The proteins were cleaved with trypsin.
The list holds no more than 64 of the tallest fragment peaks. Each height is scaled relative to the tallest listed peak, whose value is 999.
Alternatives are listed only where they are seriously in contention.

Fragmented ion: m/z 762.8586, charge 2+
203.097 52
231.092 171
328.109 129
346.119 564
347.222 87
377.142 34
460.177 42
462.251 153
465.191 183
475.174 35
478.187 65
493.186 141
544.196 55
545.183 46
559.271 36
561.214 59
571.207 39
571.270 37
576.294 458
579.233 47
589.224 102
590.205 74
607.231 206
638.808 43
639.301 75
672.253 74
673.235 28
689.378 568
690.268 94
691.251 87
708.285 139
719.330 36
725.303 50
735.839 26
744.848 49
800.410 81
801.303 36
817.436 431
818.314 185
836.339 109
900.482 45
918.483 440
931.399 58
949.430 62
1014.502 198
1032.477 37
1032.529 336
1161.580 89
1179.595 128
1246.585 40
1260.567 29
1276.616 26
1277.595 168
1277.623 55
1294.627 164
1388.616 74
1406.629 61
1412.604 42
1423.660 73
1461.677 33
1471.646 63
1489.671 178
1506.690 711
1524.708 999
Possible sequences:
1) TEDFNTQLNDSLK (prob. 99%)
Calculated monoisotopic mass: 1523.7104 Da; Precursor mass error: -5.1 ppm; Explained intensity: 77%; Backbone bonds with an ion: 10 of 12; Observed mass: 1523.703 Da
Peak labels: 231.09 b2; 328.11 b3-H2O; 346.12 b3; 347.22 y3; 377.14 int. DFN; 462.25 y4; 475.17 b4-H2O; 478.19 int. DFNT; 493.19 b4; 559.27 y5-NH3; 576.29 y5; 579.23 a5; 589.22 b5-H2O; 590.21 b5-NH3; 607.23 b5; 638.81 y11-H2O++; 639.30 y11-NH3++; 689.38 y6; 690.27 b6-H2O; 691.25 b6-NH3; 708.29 b6; 800.41 y7-NH3; 817.44 y7; 818.31 b7-H2O; 836.34 b7; 900.48 y8-H2O; 918.48 y8; 931.40 b8-H2O; 949.43 b8; 1014.50 y9-H2O; 1032.53 y9; 1161.58 y10-H2O; 1179.60 y10; 1276.62 y11-H2O; 1277.60 y11-NH3; 1294.63 y11; 1406.63 y12-NH3; 1423.66 y12; 1524.71 precursor